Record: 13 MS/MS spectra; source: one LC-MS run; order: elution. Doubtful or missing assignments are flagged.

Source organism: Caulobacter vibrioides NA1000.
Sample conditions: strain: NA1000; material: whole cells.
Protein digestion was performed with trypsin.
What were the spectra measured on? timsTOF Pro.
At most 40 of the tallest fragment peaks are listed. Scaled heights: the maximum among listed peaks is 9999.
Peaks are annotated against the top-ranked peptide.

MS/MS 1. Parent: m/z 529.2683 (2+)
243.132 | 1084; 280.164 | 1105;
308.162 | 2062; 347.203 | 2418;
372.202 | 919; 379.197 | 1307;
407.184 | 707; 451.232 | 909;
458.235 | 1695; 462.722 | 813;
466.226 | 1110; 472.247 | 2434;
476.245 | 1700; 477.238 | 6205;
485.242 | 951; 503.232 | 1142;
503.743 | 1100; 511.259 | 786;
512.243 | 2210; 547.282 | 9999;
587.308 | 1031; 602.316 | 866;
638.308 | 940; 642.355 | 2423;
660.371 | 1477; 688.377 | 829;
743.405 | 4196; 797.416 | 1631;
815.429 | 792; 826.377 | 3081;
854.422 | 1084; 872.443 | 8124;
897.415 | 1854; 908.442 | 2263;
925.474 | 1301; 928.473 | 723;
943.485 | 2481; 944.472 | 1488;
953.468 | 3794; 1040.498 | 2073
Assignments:
347.203  y3 +TAR
476.245  y4 +E
547.282  y5 +A
660.371  y6 +L
743.405  y7 +T[-18.0106]
372.202  y7^2+
872.443  y8 +E
943.485  y9 +A
472.247  y9^2+
511.259  b5
458.235  y4-H2O
642.355  y6-H2O
854.422  y8-H2O
925.474  y9-H2O
Top hit: NAET[-18.0106]LAETAR
Match confidence: very likely
Next best: none
Chemical formula: C43H72N14O17; Protein match: Outer membrane efflux protein (CCNA_00849, A0A0H3C7Y7)

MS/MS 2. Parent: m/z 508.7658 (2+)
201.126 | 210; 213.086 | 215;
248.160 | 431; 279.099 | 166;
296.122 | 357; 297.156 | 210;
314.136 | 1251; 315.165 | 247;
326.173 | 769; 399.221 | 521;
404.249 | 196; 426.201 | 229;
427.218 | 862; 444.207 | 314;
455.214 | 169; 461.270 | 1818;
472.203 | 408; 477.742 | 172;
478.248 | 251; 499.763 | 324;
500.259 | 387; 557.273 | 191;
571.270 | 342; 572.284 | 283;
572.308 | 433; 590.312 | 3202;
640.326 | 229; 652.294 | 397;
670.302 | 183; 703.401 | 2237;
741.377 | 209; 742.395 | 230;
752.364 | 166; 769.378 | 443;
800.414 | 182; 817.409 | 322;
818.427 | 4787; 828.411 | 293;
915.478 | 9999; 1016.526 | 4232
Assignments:
248.160  y2 +TK
404.249  y4 +GV
461.270  y5 +G
590.312  y6 +E
703.401  y7 +I
818.427  y8 +D
915.478  y9 +P
314.136  b3 +TPD
427.218  b4 +I
670.302  b7 +EGG
769.378  b8 +V
572.308  y6-H2O
800.414  y8-H2O
296.122  b3-H2O
652.294  b7-H2O
399.221  a4
741.377  a8
499.763  precursor-H2O^2+
500.259  precursor-NH3^2+
1016.526  precursor
213.086  internal-PD
315.165  internal-GGVT
326.173  internal-PDI
455.214  internal-PDIE
Top hit: TPDIEGGVTK
Match confidence: near certain
Next best: none
Chemical formula: C43H73N11O17; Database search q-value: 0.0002; Protein match: Aconitate hydratase (acnA, A0A0H3CE29)

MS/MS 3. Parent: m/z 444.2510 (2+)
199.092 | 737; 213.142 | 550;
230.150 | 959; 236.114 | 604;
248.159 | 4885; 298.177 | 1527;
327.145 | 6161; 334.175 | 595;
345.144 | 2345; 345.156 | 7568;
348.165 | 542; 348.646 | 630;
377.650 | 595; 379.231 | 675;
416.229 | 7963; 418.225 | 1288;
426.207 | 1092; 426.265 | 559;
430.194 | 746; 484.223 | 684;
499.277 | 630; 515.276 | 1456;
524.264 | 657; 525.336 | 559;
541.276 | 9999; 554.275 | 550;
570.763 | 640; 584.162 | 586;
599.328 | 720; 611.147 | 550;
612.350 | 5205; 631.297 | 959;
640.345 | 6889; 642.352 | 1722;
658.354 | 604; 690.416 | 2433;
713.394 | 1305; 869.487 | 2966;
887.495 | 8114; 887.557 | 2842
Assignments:
248.159  y2 +TK
690.416  y6
345.156  b3 +QS[-18.0106]F
541.276  b5 +VP
640.345  b6 +V
230.150  y2-H2O
426.265  y4-H2O
525.336  y5-H2O
327.145  b3-H2O
426.207  b4-H2O
612.350  a6
887.495  precursor
298.177  internal-PVT
Top hit: QS[-18.0106]FVPVTK
Match confidence: likely
Next best: none

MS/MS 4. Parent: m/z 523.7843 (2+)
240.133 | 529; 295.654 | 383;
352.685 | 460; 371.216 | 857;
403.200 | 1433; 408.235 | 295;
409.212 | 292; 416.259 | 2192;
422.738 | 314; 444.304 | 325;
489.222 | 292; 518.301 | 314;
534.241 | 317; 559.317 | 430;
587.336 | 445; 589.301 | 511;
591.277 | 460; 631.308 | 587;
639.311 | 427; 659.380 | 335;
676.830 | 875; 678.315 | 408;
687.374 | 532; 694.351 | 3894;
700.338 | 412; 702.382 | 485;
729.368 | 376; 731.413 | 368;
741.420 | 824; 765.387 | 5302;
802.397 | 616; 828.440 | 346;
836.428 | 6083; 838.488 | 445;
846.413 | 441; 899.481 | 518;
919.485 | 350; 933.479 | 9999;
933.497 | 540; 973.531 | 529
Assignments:
416.259  y4
694.351  y6 +YD
765.387  y7 +A
836.428  y8 +A
933.479  y9 +P
631.308  b6
240.133  internal-PAA
403.200  internal-PAAY
Top hit: LPAAYDAGIR
Match confidence: near certain
Next best: none
Chemical formula: C47H75N13O14; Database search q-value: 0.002; Protein match: Xylose isomerase family protein (CCNA_01701, A0A0H3C817)

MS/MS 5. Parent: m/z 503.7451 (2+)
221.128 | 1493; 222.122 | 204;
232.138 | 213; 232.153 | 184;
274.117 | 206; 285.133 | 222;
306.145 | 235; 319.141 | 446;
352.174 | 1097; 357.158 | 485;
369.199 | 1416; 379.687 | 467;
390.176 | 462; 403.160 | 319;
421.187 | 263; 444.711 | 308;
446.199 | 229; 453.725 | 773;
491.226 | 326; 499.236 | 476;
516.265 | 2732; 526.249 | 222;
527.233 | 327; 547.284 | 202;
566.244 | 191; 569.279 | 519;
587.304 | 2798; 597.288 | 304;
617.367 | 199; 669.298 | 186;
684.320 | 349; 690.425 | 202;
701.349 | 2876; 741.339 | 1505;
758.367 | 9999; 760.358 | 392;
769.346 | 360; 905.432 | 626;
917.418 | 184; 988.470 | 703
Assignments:
232.138  y2 +GR
369.199  y3 +H
516.265  y4 +F
587.304  y5 +A
701.349  y6 +N
758.367  y7 +G
379.687  y7^2+
905.432  y8 +F
306.145  b3 +TFG
491.226  b5 +NA
352.174  y3-NH3
499.236  y4-NH3
684.320  y6-NH3
741.339  y7-NH3
444.711  y8-NH3^2+
403.160  b4-NH3
221.128  a2
285.133  internal-FH
319.141  internal-FGN
390.176  internal-FGNA
Top hit: TFGNAFHGR
Match confidence: near certain
Next best: none
Chemical formula: C45H63N15O12; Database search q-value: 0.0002; Protein match: Acetylornithine aminotransferase 1 (argD1, Q9AAL3)

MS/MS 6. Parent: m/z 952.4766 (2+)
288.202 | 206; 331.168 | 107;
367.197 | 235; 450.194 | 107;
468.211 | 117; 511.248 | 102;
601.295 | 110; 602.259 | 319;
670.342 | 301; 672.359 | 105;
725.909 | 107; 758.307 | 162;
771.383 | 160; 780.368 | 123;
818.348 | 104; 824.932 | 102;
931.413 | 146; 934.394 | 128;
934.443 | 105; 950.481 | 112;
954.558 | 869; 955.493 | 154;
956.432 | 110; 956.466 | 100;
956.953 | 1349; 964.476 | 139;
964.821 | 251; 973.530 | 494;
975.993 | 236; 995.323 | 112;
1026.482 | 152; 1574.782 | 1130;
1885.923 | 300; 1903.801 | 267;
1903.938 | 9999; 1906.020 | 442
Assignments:
288.202  y2 +IR
973.530  y9
1574.782  y15
670.342  b7
771.383  b8 +T
931.413  b9 +C[+57.0215]
511.248  b5-NH3
1903.938  precursor
Top hit: IN[+0.9840]TPTAATC[+57.0215]PSASTIEIR
Match confidence: likely
Next best: none

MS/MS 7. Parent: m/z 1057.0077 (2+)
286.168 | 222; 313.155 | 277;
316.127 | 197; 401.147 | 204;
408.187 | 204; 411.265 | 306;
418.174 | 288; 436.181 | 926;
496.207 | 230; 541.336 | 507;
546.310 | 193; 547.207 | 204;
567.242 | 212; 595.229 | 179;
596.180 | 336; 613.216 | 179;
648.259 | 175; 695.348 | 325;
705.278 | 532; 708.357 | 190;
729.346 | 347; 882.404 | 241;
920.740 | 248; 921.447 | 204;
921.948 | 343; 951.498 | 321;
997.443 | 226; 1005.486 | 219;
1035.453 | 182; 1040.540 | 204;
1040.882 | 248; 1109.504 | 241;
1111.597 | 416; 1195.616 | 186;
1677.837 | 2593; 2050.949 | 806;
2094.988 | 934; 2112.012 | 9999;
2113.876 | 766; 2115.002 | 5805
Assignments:
541.336  y5
1111.597  y11
1677.837  y17
436.181  b5
648.259  b7 +PD
705.278  b8 +G
418.174  b5-H2O
408.187  a5
Top hit: GSAGYPDGPQ[+0.9840]APDGTSLPVTPK
Match confidence: toss-up
Next best: none

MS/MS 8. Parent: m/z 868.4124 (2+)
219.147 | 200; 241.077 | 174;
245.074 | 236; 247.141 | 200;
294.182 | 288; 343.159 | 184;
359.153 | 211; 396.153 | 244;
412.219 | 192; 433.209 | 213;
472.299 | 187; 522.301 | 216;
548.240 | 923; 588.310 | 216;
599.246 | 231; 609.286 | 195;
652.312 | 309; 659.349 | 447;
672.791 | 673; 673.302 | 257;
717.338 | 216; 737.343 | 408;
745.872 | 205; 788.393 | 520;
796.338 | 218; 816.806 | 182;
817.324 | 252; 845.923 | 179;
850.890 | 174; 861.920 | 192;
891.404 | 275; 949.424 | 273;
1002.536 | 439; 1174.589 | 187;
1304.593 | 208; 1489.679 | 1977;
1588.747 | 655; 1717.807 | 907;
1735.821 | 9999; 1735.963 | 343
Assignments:
294.182  y2 +FK
522.301  y4 +EV
659.349  y5 +H
788.393  y6 +E
1002.536  y8 +TI
652.312  y11^2+ +DGQ[+0.9840]
1489.679  y13 +GE
1588.747  y14 +V
247.141  b2 +FV
433.209  b4 +GE
548.240  b5 +D
817.324  b8-H2O
599.246  b11-NH3^2+
219.147  a2
1735.821  precursor
396.153  internal-EHE
Top hit: FVGEDGQ[+0.9840]TIEHEVFK
Match confidence: very likely
Next best: none
Chemical formula: C78H114N18O27; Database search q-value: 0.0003; Protein match: Isocitrate dehydrogenase [NADP] (CCNA_02607, A0A0H3C9I5)

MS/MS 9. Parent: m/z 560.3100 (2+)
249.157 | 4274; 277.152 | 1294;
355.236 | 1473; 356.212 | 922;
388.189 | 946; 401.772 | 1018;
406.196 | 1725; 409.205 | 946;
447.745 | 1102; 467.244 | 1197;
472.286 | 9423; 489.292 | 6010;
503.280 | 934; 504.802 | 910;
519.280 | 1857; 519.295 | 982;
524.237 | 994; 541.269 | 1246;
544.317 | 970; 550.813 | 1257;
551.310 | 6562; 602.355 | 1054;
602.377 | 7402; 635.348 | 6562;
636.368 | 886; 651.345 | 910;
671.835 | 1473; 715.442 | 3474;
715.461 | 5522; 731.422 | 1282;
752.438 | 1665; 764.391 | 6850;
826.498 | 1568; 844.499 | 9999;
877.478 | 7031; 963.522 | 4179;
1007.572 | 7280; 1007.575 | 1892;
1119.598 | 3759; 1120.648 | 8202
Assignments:
472.286  y4
635.348  y5 +Y
764.391  y6 +E
877.478  y7 +L
355.236  b3 +QLL
467.244  b4-NH3
550.813  precursor-H2O^2+
406.196  internal-LEY
519.280  internal-LLEY
551.310  precursor-H2O^2+ isotope
Top hit: QLLEYPSIR via the M+1 peak
Match confidence: likely
Next best: Q[+0.9840]LLEYPSIR (long shot)
Protein match: Glutathione hydrolase proenzyme (CCNA_01035, A0A0H3C5B7)

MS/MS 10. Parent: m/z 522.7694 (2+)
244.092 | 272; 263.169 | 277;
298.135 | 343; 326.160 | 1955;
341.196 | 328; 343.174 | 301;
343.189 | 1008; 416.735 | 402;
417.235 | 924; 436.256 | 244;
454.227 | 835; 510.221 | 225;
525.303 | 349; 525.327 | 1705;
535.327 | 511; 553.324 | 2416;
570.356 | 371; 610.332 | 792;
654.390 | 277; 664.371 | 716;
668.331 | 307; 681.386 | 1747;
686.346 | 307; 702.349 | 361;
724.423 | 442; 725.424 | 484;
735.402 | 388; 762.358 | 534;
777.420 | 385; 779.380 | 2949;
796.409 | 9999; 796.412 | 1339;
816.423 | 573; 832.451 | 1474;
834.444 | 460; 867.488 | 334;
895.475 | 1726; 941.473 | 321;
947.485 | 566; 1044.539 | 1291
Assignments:
436.256  y4
535.327  y5 +V
664.371  y6 +E
735.402  y7 +A
832.451  y8 +P
416.735  y8^2+
947.485  y9 +D
510.221  b5
1044.539  precursor
Top hit: PDPAEVAFAK
Match confidence: very likely
Next best: none
Chemical formula: C48H73N11O15; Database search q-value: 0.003; Protein match: Citrate lyase beta subunit (CCNA_03094, A0A0H3CAR4)

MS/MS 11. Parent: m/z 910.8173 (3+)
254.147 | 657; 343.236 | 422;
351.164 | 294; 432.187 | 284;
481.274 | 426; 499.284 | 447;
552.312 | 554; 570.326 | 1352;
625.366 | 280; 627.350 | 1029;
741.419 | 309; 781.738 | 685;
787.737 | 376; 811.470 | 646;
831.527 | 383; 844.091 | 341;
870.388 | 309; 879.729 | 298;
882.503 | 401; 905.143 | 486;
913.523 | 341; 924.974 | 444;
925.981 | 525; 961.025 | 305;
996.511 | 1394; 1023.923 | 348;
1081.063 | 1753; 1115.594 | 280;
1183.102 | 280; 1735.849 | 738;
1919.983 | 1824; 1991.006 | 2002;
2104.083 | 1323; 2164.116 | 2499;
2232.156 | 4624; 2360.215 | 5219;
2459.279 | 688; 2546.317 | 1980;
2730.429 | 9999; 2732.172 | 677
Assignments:
1735.849  y16
924.974  y17^2+ +L
1919.983  y18 +A
1991.006  y19 +A
2104.083  y20 +L
1081.063  y21^2+ +G
2232.156  y22 +A
2360.215  y23 +Q
2459.279  y24 +V
2546.317  y25 +S
499.284  b5
570.326  b6 +A
627.350  b7 +G
811.470  b9 +LA
882.503  b10 +A
254.147  b3-H2O
481.274  b5-H2O
552.312  b6-H2O
905.143  precursor-NH3^3+
2730.429  precursor
Top hit: ALSVQAGLAALSERPGAEPVMIHDAAR
Match confidence: very likely
Next best: none
Chemical formula: C117H196N36O37S; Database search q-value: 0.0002; Protein match: Bifunctional enzyme IspD/IspF (ispDF, B8GW85)

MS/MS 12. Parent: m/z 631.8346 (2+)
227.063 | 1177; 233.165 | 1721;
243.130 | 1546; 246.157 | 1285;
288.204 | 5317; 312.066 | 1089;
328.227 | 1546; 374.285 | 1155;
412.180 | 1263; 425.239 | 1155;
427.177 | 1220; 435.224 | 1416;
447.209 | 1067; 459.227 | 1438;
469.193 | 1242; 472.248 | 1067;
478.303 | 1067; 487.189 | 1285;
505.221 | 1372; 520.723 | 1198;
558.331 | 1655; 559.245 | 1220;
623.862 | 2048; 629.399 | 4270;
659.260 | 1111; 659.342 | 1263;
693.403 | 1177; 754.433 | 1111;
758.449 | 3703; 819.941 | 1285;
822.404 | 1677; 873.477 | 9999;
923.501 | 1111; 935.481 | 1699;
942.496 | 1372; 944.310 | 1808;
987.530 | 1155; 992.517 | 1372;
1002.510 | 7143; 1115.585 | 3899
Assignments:
288.204  y2 +LR
629.399  y5 +LID
758.449  y6 +E
873.477  y7 +D
1002.510  y8 +E
1115.585  y9 +I
505.221  b4
233.165  a2
Top hit: FIEDELIDLR
Match confidence: near certain
Next best: none
Chemical formula: C57H91N13O19; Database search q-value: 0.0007; Protein match: Membrane fusion protein (MFP) family protein (rsaE, A0A0H3C6E1)

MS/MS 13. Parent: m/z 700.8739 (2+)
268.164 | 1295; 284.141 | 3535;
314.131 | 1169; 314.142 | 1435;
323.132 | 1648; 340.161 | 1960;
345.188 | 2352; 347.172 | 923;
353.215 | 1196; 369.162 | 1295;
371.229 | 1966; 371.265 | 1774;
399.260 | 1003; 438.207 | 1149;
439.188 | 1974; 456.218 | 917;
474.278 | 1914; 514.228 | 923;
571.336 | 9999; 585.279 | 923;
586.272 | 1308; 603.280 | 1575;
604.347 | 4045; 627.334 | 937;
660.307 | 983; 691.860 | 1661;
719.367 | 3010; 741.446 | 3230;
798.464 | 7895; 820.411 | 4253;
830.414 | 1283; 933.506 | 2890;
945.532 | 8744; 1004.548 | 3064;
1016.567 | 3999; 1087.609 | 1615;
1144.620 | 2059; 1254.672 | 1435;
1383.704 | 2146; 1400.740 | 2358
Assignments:
474.278  y3 +WLR
571.336  y4 +P
741.446  y6 +GL
798.464  y7 +G
945.532  y8 +F
1016.567  y9 +A
1087.609  y10 +A
1144.620  y11 +G
314.142  b4
456.218  b6 +AA
603.280  b7 +F
660.307  b8 +G
830.414  b10 +GL
438.207  b6-H2O
439.188  b6-NH3
585.279  b7-H2O
586.272  b7-NH3
691.860  precursor-H2O^2+
1400.740  precursor
268.164  internal-GLP
284.141  internal-PW
347.172  internal-GAAF
Top hit: AGQGAAFGGLPWLR
Match confidence: near certain
Next best: none
Chemical formula: C65H97N19O16; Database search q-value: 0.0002; Protein match: Tas protein (CCNA_03777, A0A0H3CEA3)